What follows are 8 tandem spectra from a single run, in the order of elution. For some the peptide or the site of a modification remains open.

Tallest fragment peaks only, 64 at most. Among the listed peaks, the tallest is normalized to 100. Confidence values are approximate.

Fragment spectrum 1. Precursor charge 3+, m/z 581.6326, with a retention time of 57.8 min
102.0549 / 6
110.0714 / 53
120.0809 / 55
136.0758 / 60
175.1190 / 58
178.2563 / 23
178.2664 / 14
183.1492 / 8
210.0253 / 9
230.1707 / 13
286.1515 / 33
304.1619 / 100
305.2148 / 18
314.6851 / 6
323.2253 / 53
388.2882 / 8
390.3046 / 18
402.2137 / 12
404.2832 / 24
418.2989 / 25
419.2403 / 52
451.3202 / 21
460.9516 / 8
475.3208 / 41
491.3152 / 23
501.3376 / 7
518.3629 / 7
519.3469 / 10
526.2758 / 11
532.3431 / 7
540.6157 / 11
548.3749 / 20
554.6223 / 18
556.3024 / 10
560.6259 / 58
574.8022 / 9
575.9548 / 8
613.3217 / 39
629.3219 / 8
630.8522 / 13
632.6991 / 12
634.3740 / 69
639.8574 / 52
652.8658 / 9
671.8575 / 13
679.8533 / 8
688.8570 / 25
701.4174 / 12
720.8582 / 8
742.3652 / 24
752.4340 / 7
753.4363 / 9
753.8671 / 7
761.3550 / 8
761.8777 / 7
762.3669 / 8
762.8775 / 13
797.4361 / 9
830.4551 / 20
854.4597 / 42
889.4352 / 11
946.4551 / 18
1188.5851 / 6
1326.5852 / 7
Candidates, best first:
1. (+304.21)-LTDYGFEGHPFR - very strong, 99%
Fragment matches: [(175.1190, "y1"), (419.2403, "y3"), (556.3024, "y4"), (613.3217, "y5"), (742.3652, "y6"), (889.4352, "y7"), (946.4551, "y8"), (418.2989, "b1"), (519.3469, "b2"), (634.3740, "b3"), (797.4361, "b4"), (854.4597, "b5"), (402.2137, "y3-NH3"), (501.3376, "b2-H2O"), (390.3046, "a1"), (575.9548, "parent-NH3(3+)"), (102.0549, "imm E"), (110.0714, "imm H"), (120.0809, "imm F"), (136.0758, "imm Y"), (305.2148, "whole tag")]

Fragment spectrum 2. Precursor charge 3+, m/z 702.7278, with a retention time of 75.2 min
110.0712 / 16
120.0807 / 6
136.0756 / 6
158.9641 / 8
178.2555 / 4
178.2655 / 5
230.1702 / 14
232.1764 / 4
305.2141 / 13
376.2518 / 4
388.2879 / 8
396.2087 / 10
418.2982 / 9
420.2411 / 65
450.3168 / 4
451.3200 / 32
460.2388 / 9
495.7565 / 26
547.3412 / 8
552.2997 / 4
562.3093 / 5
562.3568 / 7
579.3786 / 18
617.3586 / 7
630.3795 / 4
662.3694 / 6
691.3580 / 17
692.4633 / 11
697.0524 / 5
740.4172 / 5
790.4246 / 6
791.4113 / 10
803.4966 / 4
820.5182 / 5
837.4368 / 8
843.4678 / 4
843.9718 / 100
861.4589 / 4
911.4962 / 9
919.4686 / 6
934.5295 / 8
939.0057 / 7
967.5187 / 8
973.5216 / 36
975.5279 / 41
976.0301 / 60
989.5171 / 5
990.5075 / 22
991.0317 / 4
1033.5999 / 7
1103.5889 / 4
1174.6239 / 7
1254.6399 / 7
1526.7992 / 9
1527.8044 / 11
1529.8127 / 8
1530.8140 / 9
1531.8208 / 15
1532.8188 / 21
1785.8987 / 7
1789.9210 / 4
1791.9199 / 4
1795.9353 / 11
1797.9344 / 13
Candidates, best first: no peptide assigned

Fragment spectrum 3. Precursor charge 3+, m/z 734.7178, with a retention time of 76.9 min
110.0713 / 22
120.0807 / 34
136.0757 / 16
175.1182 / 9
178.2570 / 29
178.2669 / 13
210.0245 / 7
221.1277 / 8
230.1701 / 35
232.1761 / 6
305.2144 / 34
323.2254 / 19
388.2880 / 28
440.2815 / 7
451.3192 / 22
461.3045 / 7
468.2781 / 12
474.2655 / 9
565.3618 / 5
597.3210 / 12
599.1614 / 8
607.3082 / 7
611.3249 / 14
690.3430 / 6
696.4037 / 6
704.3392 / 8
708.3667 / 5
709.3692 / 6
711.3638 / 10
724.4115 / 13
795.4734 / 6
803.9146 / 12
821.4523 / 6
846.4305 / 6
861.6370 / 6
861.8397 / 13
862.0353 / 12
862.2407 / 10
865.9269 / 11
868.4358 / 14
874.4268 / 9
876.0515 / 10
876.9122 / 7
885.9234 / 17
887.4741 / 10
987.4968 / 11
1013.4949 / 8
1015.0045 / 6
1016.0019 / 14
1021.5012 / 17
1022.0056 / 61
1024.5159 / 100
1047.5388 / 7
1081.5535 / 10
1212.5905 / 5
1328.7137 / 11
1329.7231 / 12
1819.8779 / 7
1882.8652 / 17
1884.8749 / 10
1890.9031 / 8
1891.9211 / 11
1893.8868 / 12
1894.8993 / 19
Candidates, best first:
1. (+304.21)-YEGGYPALTEVMNK(+304.21), carrying a sodium ion in place of a proton (+21.982 Da) at an undetermined site - strong, 90%
Fragment matches: [(451.3192, "y1"), (565.3618, "y2"), (696.4037, "y3"), (795.4734, "y4"), (1047.5388, "y6"), (1328.7137, "y9"), (468.2781, "b1"), (597.3210, "b2"), (711.3638, "b4"), (874.4268, "b5"), (1024.5159, "b7-H2O"), (440.2815, "a1"), (846.4305, "a5"), (136.0757, "imm Y"), (305.2144, "whole tag"), (1329.7231, "y9 M+1")]

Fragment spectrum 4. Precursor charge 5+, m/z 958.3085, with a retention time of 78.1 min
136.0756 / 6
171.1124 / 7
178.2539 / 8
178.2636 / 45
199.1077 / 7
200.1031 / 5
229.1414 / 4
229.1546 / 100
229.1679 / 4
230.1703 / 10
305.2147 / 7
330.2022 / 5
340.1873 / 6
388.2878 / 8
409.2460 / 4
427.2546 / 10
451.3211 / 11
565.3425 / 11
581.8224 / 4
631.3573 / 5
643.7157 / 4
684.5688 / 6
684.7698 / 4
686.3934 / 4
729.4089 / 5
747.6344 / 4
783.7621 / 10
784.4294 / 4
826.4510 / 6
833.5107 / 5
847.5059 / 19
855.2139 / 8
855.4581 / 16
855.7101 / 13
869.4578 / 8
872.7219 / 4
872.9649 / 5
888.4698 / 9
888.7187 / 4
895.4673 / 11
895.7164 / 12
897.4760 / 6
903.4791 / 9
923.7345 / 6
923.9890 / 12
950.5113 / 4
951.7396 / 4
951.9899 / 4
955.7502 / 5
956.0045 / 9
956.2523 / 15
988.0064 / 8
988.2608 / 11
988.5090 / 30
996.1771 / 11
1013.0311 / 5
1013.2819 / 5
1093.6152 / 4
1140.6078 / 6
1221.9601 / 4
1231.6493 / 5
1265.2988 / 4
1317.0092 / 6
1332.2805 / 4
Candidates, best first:
1. (+304.21)-RPTC(+57.02)VIMVK(+304.21)PHEEYQETYDK(+304.21)C(+57.02)LEEVQALPTPL with an M+1 precursor - moderate, 80%
2. another sequence or form - very weak, 20%
Fragment matches: [(229.1546, "y2"), (330.2022, "y3"), (427.2546, "y4"), (581.8224, "b7(2+)"), (631.3573, "b8(2+)"), (847.5059, "b9(2+)"), (565.3425, "b9(3+)"), (686.3934, "b12(3+)"), (1093.6152, "b13(2+)"), (729.4089, "b13(3+)"), (783.7621, "b14(3+)"), (826.4510, "b15(3+)"), (869.4578, "b16(3+)"), (1317.0092, "b24(3+)"), (409.2460, "y4-H2O"), (950.5113, "y9-NH3"), (136.0756, "imm Y"), (305.2147, "whole tag")]

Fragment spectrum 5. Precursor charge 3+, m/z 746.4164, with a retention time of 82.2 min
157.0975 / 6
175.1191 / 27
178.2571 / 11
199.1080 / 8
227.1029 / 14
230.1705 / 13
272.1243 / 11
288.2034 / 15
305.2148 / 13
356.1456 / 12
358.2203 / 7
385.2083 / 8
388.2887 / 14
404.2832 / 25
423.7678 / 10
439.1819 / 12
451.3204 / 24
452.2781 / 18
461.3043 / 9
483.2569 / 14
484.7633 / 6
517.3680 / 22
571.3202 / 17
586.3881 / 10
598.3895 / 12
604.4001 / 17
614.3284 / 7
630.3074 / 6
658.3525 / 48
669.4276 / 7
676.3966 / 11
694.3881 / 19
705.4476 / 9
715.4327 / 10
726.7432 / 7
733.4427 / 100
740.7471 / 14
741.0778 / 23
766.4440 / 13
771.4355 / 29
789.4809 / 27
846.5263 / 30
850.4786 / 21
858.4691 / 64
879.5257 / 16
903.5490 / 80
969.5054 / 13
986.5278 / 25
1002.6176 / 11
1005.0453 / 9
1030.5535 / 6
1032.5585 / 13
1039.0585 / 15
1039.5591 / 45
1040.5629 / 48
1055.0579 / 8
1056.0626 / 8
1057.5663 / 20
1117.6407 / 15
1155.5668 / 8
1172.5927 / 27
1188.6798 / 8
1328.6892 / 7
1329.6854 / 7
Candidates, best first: unassigned

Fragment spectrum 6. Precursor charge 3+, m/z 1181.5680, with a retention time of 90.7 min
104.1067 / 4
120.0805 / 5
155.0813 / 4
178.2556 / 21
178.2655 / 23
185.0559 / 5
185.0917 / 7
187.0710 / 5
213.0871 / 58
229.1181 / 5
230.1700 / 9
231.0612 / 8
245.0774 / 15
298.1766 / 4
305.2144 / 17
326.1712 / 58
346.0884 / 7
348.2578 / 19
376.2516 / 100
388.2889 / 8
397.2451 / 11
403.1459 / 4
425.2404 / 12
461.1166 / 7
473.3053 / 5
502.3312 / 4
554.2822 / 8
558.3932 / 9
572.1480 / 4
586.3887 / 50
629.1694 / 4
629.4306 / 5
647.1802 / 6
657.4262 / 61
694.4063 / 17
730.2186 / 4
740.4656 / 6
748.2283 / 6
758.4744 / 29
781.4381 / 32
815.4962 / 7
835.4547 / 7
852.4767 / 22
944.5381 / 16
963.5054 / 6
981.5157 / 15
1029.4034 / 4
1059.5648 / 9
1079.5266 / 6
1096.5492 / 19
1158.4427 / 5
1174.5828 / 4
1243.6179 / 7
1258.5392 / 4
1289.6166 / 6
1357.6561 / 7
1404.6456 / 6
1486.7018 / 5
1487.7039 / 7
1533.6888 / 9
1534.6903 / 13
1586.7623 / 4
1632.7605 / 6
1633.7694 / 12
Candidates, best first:
1. (+304.21)-APLATGEDDDDEVPDLVENFDEASK(+304.21)NE - very strong, 99%
Fragment matches: [(694.4063, "y3"), (781.4381, "y4"), (852.4767, "y5"), (981.5157, "y6"), (1096.5492, "y7"), (1243.6179, "y8"), (1357.6561, "y9"), (1486.7018, "y10"), (376.2516, "b1"), (473.3053, "b2"), (586.3887, "b3"), (657.4262, "b4"), (758.4744, "b5"), (815.4962, "b6"), (944.5381, "b7"), (1059.5648, "b8"), (1174.5828, "b9"), (1289.6166, "b10"), (1404.6456, "b11"), (1533.6888, "b12"), (1632.7605, "b13"), (245.0774, "y2-NH3"), (835.4547, "y5-NH3"), (963.5054, "y6-H2O"), (1079.5266, "y7-NH3"), (740.4656, "b5-H2O"), (348.2578, "a1"), (558.3932, "a3"), (629.4306, "a4"), (185.0917, "int PD-CO"), (187.0710, "int GE"), (213.0871, "int PD"), (229.1181, "int EV"), (231.0612, "int DD"), (326.1712, "int EVP"), (346.0884, "int DDD"), (403.1459, "int TGED"), (425.2404, "int VPDL"), (461.1166, "int DDDD"), (554.2822, "int PDLVE"), (120.0805, "imm F"), (305.2144, "whole tag"), (1487.7039, "y10 M+1"), (1534.6903, "b12 M+1")]

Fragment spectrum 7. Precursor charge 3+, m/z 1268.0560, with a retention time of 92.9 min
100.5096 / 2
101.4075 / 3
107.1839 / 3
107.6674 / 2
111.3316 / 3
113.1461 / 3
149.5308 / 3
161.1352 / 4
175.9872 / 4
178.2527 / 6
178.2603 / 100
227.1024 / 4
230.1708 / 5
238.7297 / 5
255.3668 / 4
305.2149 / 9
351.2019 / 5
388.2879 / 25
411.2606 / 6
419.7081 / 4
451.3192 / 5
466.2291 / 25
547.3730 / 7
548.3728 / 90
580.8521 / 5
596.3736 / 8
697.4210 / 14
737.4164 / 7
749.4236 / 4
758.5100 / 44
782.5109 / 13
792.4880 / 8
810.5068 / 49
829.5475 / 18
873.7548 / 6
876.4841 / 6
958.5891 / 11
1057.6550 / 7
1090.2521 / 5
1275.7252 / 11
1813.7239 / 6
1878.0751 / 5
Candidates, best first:
1. (+304.21)-KYTLPPGVDPTLVSSSLSPEGTLTVEAPLPK(+304.21) - moderate, 80%
2. K(+304.21)YTLPPGVDPTLVSSSLSPEGTLTVEAPLPK(+304.21) - very weak, 5%
Fragment matches, taking the likeliest candidate: [(451.3192, "y1"), (548.3728, "y2"), (758.5100, "y4"), (829.5475, "y5"), (958.5891, "y6"), (1057.6550, "y7"), (596.3736, "b2"), (697.4210, "b3"), (810.5068, "b4"), (580.8521, "b8(2+)"), (1275.7252, "b9"), (737.4164, "b11(2+)"), (792.4880, "b4-H2O"), (782.5109, "a4"), (227.1024, "int PE"), (351.2019, "int PPGV"), (411.2606, "int PTLV"), (466.2291, "int PPGVD"), (305.2149, "whole tag")]

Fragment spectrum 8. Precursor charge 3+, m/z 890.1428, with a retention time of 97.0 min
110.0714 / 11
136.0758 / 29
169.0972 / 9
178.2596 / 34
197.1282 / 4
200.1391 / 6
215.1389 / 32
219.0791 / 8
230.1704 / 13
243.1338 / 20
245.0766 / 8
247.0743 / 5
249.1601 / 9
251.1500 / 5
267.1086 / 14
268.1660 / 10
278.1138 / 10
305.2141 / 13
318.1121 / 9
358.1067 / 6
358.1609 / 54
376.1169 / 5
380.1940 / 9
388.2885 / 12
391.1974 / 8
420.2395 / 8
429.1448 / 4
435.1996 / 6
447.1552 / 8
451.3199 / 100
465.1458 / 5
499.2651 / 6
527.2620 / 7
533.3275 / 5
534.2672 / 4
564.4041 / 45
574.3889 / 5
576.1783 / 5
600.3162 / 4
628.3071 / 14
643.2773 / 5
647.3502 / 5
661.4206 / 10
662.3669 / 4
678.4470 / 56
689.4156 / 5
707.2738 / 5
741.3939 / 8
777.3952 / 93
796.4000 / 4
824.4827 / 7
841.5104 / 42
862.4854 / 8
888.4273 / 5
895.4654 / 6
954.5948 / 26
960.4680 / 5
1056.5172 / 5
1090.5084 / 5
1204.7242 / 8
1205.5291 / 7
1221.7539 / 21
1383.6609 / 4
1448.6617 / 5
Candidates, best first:
1. IEDMAM(+15.99)LTFLHEPAVLYNLK(+304.21) - moderate, 70%
2. IEDM(+15.99)AMLTFLHEPAVLYNLK(+304.21) - very weak, 20%
Fragment matches, taking the likeliest candidate: [(451.3199, "y1"), (564.4041, "y2"), (678.4470, "y3"), (841.5104, "y4"), (954.5948, "y5"), (1221.7539, "y8"), (243.1338, "b2"), (358.1609, "b3"), (707.2738, "b6"), (661.4206, "y3-NH3"), (824.4827, "y4-NH3"), (1204.7242, "y8-NH3"), (643.2773, "b6-CH4SO"), (1383.6609, "b12-CH4SO"), (215.1389, "a2"), (169.0972, "int PA"), (219.0791, "int AM(+15.99)"), (245.0766, "int ED"), (247.0743, "int DM"), (251.1500, "int LH"), (267.1086, "int HE"), (268.1660, "int PAV"), (278.1138, "int YN"), (318.1121, "int DMA"), (358.1067, "int EDM-H2O"), (376.1169, "int EDM"), (380.1940, "int LHE"), (391.1974, "int LYN"), (435.1996, "int HEPA"), (447.1552, "int EDMA"), (465.1458, "int DMAM(+15.99)"), (499.2651, "int TFLH"), (527.2620, "int FLHE"), (110.0714, "imm H"), (136.0758, "imm Y"), (305.2141, "whole tag")]

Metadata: The sample derives from Mus musculus. Conditions of this sample: material: heart. The digest was prepared with trypsin. Acquisition: HCD on Orbitrap Fusion Lumos.